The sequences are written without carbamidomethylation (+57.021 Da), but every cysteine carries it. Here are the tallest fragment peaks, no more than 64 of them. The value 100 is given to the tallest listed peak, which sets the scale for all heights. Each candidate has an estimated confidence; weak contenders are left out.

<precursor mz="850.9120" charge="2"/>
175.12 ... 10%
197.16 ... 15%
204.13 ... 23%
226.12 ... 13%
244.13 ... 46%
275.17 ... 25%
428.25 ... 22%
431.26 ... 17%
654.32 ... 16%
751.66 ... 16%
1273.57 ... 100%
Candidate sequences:
- KDALPDAEEWDGVAGK [90%]
Calculated monoisotopic mass: 1699.8053 Da; Error: +2.4 ppm; Intensity explained: 81%; Bond coverage: 5 of 15; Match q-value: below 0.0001; Source protein: Ferredoxin 1 (fdxA, Q9HY07); Position in protein: 86-101; Observed mass: 1699.809 Da
Fragment ions:
* 204.13 = y2
* 226.12 = b2-H2O
* 244.13 = b2
* 275.17 = y3
* 428.25 = b4
* 431.26 = y5
* 1273.57 = y12

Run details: The sample was obtained from Pseudomonas aeruginosa PAO1. Cell pellets lysed in HEPES/SDS, benzonase, DTT/iodoacetamide, magnetic bead (SP3-like) clean-up, trypsin digestion; C18 nanoLC 240-min gradient on Q Exactive, DDA top10 and DIA 24 m/z windows. The digest was prepared with trypsin. Instrument: Q Exactive.